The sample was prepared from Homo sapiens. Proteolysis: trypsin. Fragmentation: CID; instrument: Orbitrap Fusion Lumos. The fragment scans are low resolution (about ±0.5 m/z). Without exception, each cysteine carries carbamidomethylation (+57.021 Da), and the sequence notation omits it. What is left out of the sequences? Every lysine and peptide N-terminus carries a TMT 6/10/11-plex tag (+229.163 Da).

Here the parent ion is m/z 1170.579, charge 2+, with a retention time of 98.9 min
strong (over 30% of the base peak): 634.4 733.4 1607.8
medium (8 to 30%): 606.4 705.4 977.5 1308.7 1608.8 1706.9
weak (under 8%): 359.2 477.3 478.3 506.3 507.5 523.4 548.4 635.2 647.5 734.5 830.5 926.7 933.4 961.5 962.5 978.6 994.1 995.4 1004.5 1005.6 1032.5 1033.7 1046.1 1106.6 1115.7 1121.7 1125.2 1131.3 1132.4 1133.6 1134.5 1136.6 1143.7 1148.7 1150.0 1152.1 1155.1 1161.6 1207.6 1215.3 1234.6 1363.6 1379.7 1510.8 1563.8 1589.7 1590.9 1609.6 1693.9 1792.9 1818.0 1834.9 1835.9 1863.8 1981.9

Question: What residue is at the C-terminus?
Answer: Arginine [R].

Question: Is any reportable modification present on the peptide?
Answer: No, there is none to report.

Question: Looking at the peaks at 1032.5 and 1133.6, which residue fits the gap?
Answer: A difference of 101.1 is observed; it matches threonine (T), residue mass 101.0.

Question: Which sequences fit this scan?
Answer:
#1 EFQVPMATTEGCLVASTNR, confident, 99%

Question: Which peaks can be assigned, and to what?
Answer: y4 at 477.3; y5 at 548.4; y6 at 647.5; y9 at 977.5; y10 at 1106.6; y11 at 1207.6; y12 at 1308.7; y13 at 1379.7; y14 at 1510.8; y15 at 1607.8; y16 at 1706.9; y17 at 1834.9; y18 at 1981.9; b1 at 359.2; b2 at 506.3; b3 at 634.4; b4 at 733.4; b5 at 830.5; b6 at 961.5; b7 at 1032.5; b8 at 1133.6; b10 at 1363.6; b14 at 1792.9; y15-H2O at 1589.7; b12-NH3 at 1563.8; a2 at 478.3; a3 at 606.4; a4 at 705.4; prec-H2O^2 at 1161.6; b2 M+1 at 507.5; b3 M+1 at 635.2; b4 M+1 at 734.5; b6 M+1 at 962.5; y9 M+1 at 978.6; b7 M+1 at 1033.7; b8 M+1 at 1134.5; y15-H2O M+1 at 1590.9; y15 M+1 at 1608.8

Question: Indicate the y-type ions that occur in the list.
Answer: y4, y5, y6, y9, y10, y11, y12, y13, y14, y15, y16, y17 and y18.

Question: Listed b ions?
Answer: b1, b2, b3, b4, b5, b6, b7, b8, b10 and b14.